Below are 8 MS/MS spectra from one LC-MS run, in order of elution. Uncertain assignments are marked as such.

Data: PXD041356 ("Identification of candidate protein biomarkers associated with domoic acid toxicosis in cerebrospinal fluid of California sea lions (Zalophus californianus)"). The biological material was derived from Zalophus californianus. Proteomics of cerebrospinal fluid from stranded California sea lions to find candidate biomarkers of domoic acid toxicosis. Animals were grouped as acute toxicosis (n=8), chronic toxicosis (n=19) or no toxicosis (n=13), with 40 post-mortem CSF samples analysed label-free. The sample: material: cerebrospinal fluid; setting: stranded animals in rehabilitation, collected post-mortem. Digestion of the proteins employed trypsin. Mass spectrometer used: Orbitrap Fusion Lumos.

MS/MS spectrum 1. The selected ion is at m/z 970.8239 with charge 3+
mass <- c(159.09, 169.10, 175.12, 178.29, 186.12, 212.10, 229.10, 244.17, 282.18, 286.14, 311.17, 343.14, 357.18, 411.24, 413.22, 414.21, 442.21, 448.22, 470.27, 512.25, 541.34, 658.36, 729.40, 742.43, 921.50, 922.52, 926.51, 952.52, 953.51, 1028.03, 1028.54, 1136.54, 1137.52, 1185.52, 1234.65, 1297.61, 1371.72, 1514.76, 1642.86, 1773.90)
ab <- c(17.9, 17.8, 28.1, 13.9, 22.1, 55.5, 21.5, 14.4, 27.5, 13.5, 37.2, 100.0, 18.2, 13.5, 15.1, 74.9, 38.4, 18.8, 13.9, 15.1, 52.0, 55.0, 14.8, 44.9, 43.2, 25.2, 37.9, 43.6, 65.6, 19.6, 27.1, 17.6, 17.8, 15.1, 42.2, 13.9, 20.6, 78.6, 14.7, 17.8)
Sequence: MPNVPSTQPAIMKPTEEHPTYTQIAK selected as M+1, probability 0.90
Bonds covered: 8 of 25
Source protein: Secretory carrier-associated membrane protein (SCAMP1, A0A6J2E4J1)
Neutral mass: 2909.450 Da (M+1 peak)
Order not shown by the fragments: M1-P2, P5-Q8, P9-I11, P14-H18, P19-K26
Peaks accounted for: 343.14 [b3] | 1514.76 [y13] | 921.50 [y8] | 1234.65 [y22^2] | 442.21 [b4] | 311.17 [internal-PNV] | 282.18 [internal-PAI] | 1028.54 [y18^2+i] | 229.10 [b2] | 1028.03 [y18^2] | 1773.90 [y15] | 1642.86 [y14] | 286.14 [internal-PST]

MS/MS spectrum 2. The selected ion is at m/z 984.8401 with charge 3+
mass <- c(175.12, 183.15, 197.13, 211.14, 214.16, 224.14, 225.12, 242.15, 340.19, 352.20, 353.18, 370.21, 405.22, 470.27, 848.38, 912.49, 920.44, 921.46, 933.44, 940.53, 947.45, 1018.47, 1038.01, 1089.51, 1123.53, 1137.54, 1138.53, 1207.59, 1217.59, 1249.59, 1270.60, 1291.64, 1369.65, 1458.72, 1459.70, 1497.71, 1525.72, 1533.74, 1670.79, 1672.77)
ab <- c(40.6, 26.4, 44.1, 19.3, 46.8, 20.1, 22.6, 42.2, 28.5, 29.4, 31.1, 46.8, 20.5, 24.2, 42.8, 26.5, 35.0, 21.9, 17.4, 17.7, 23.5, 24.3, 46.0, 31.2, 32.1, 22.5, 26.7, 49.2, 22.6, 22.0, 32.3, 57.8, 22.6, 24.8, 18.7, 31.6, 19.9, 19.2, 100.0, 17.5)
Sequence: QLQPAPLEPLGHPDAGLQAAVSEEAEGAR selected as M+1, probability 0.90
Bonds covered: 12 of 28
Source protein: Sorting nexin-4 (SNX4, A0A6J2CHG0)
Neutral mass: 2951.498 Da (M+1 peak)
Order not shown by the fragments: Q1-L2, P4-A5, P6-E8, P9-H12, P13-D14, A15-L17, S22-A28
Peaks accounted for: 1670.79 [y17] | 1291.64 [y26^2] | 1207.59 [y24^2] | 370.21 [b3] | 214.16 [a2] | 1038.01 [y21^2] | 848.38 [y8] | 242.15 [b2] | 175.12 [y1] | 1089.51 [y11] | 353.18 [b3-NH3] | 352.20 [b3-H2O] | 340.19 [internal-PLE] | 183.15 [internal-PL-CO] | 1458.72 [y15] | 1018.47 [y10] | 947.45 [y9] | 225.12 [b2-NH3] | 1369.65 [y14-H2O] | 1217.59 [y12] | 224.14 [b2-H2O] | 211.14 [internal-PL]

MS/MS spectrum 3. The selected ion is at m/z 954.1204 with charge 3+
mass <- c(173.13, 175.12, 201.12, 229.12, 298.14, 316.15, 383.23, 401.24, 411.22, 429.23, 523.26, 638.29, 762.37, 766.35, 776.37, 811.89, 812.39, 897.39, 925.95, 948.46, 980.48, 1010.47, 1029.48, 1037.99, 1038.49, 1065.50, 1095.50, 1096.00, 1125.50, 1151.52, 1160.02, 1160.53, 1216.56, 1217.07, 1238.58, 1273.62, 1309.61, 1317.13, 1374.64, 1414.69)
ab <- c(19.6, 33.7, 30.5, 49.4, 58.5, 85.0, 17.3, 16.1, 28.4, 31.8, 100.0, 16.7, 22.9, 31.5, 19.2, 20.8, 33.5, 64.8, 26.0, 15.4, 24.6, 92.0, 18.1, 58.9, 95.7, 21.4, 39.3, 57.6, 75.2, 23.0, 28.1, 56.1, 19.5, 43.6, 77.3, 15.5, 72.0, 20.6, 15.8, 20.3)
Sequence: IDSLLEN(+0.98)DRQQTHALDIMQDSFNR, probability 0.98
Precursor mass error: -2.2 ppm
Bonds covered: 17 of 23
Source protein: Clusterin (CLU, A0A6J2DAG9)
Neutral mass: 2859.339 Da
Order not shown by the fragments: I1-D2, R9-T12, S21-N23
Peaks accounted for: 523.26 [y4] | 1038.49 [y17^2+i] | 1010.47 [y8] | 316.15 [b3] | 1238.58 [y10] | 1125.50 [y9] | 1309.61 [y11] | 897.39 [y7] | 1037.99 [y17^2] | 298.14 [b3-H2O] | 1096.00 [y18^2+i] | 1160.53 [y19^2+i] | 229.12 [b2] | 1217.07 [y20^2+i] | 1095.50 [y18^2] | 175.12 [y1] | 812.39 [b14^2+i] | 429.23 [b4] | 766.35 [y6] | 201.12 [a2] | 411.22 [b4-H2O] | 1160.02 [y19^2] | 925.95 [b16^2] | 980.48 [y16^2] | 1151.52 [y19-NH3^2] | 811.89 [b14^2] | 1414.69 [b12] | 1216.56 [y20^2] | 776.37 [b13^2] | 1029.48 [y17-NH3^2] | 638.29 [y5] | 401.24 [a4]

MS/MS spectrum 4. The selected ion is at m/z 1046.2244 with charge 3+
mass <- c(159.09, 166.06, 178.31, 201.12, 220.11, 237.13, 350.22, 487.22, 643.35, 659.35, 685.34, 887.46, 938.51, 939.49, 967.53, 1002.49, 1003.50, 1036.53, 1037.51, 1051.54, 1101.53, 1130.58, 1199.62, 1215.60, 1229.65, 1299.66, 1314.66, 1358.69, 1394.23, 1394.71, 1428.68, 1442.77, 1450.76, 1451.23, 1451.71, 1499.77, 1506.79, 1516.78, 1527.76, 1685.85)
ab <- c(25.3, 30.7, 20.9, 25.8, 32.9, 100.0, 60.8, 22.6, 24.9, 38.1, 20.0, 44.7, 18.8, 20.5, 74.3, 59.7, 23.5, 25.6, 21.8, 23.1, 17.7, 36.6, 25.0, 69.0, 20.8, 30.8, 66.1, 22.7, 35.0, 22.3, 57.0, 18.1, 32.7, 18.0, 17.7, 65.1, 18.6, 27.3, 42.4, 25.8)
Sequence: VHLTADEKAAVTTLWGKVNVDEVGGEALGR selected as M+1, probability 0.90
Bonds covered: 11 of 29
Source protein: Hemoglobin subunit beta (LOC113914336, A0A6J2BYC5)
Neutral mass: 3135.651 Da (M+1 peak)
Order not shown by the fragments: V1-H2, T4-A10, V11-L14, N19-V20, E22-V23, G24-R30
Peaks accounted for: 237.13 [b2] | 1215.60 [y12] | 1314.66 [y13] | 1499.77 [y15] | 350.22 [b3] | 1002.49 [y10] | 887.46 [y9] | 659.35 [y7] | 201.12 [internal-VT] | 1685.85 [y16] | 1036.53 [b10] | 159.09 [immonium W] | 1442.77 [y14]

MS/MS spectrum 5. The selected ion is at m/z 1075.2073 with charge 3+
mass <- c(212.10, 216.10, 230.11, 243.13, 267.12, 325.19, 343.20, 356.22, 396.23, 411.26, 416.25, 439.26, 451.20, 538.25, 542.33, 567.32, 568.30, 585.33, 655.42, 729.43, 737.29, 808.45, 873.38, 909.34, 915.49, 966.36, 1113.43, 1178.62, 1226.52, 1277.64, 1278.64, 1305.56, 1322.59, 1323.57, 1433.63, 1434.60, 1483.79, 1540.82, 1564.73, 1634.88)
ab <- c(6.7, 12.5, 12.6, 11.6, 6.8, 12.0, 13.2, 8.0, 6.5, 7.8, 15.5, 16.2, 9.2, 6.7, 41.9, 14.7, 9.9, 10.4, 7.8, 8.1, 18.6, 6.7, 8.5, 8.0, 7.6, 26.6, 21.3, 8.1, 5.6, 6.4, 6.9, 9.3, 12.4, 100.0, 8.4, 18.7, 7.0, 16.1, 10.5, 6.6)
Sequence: SQSSNDTFPTAMHIAAAMEVHEVLLPGLQK selected as M+1, probability 0.60
Neutral mass: 3222.600 Da (M+1 peak)
Peaks accounted for: 542.33 [y5] | 216.10 [b2] | 1178.62 [y22^2] | 655.42 [y6] | 1634.88 [y15]

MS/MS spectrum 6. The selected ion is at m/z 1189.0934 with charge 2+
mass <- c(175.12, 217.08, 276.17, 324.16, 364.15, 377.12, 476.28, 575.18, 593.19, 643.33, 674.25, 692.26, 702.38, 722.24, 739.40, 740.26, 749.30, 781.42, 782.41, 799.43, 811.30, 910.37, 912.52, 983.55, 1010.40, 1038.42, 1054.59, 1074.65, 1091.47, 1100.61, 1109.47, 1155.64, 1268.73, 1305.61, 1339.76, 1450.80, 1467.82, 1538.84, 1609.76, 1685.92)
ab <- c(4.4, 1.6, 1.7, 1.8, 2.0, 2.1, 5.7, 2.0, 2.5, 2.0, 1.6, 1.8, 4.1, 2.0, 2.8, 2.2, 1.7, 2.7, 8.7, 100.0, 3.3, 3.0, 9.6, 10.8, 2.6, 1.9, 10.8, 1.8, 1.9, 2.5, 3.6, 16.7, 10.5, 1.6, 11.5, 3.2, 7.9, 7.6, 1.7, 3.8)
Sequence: VSCADSEFAQALTAAIPPESLTR, probability 0.99
Precursor mass error: +3.8 ppm
Bonds covered: 13 of 22
Source protein: MICOS complex subunit MIC60 (IMMT, A0A6J2FD33)
Neutral mass: 2376.172 Da
Order not shown by the fragments: V1-E7, F8-A9, P18-E19, S20-L21
Peaks accounted for: 799.43 [y7] | 1155.64 [y11] | 1339.76 [y13] | 983.55 [y9] | 1054.59 [y10] | 1268.73 [y12] | 912.52 [y8] | 782.41 [y7-NH3] | 1467.82 [y14] | 476.28 [y4] | 175.12 [y1] | 702.38 [y6] | 1685.92 [y16] | 1109.47 [b11] | 1450.80 [y14-NH3] | 910.37 [b9] | 781.42 [y7-H2O] | 377.12 [internal-SCAD] | 364.15 [internal-SEF] | 1038.42 [b10] | 692.26 [b7] | 324.16 [internal-PPE] | 276.17 [y2] | 217.08 [internal-SE] | 674.25 [b7-H2O]

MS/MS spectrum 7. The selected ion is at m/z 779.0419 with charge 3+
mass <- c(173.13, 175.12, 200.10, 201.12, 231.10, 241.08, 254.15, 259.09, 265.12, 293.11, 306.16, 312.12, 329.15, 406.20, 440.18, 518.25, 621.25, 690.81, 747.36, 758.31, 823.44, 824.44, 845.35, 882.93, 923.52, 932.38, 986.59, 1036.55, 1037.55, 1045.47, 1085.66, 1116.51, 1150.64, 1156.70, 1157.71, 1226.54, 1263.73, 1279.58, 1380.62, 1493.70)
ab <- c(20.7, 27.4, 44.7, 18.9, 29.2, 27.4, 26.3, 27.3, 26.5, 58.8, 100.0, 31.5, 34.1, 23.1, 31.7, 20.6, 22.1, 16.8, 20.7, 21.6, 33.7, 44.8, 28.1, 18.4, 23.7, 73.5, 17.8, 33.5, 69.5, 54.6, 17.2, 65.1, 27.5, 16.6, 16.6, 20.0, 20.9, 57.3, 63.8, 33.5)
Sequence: EEAQLATVLTYALSSHCPDMR, probability 0.99
Precursor mass error: +2.3 ppm
Bonds covered: 14 of 20
Source protein: Beta-1,4-glucuronyltransferase 1 (B4GAT1, A0A6J2C2F7)
Neutral mass: 2334.104 Da
Order not shown by the fragments: A3-L5, A6-V8, P18-D19
Peaks accounted for: 306.16 [y2] | 932.38 [y8] | 1116.51 [y10] | 1380.62 [y12] | 1279.58 [y11] | 1045.47 [y9] | 200.10 [internal-AQ] | 329.15 [internal-EAQ] | 1493.70 [y13] | 440.18 [b4-H2O] | 312.12 [b3-H2O] | 231.10 [a2] | 845.35 [y7] | 175.12 [y1] | 241.08 [b2-H2O] | 259.09 [b2] | 265.12 [internal-TY] | 621.25 [y5] | 758.31 [y6] | 173.13 [internal-TV-CO] | 747.36 [y13^2] | 518.25 [y4] | 201.12 [internal-TV] | 882.93 [y16^2] | 690.81 [y12^2]

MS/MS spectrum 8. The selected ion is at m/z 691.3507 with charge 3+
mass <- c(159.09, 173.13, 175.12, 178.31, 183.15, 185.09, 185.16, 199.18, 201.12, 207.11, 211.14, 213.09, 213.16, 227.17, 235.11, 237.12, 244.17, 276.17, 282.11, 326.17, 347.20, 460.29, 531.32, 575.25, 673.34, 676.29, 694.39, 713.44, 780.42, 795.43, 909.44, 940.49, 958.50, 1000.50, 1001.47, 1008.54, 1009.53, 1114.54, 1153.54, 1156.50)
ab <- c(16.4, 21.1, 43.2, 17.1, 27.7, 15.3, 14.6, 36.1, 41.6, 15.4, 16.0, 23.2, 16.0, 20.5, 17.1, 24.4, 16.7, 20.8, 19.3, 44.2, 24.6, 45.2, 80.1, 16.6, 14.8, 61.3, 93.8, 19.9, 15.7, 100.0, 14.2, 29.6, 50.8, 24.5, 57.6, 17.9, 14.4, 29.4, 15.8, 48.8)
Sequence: DPSFQTPLDLYTYALATR, probability 0.99
Precursor mass error: +2.0 ppm
Bonds covered: 12 of 17
Source protein: Galectin-3-binding protein (LOC113939239, A0A6J2FLH2)
Neutral mass: 2071.030 Da
Cleavage: one end was not made by the enzyme
Order not shown by the fragments: D1-P2, S3-Q5, P7-D9
Peaks accounted for: 795.43 [y7] | 694.39 [y6] | 531.32 [y5] | 676.29 [b6] | 1001.47 [b9] | 958.50 [y8] | 460.29 [y4] | 326.17 [internal-PLD] | 175.12 [y1] | 940.49 [y8-H2O] | 1114.54 [b10] | 183.15 [internal-PL-CO] | 347.20 [y3] | 213.09 [b2] | 276.17 [y2] | 282.11 [b3-H2O] | 235.11 [internal-SF] | 575.25 [b5] | 211.14 [internal-PL] | 207.11 [internal-SF-CO] | 185.09 [a2]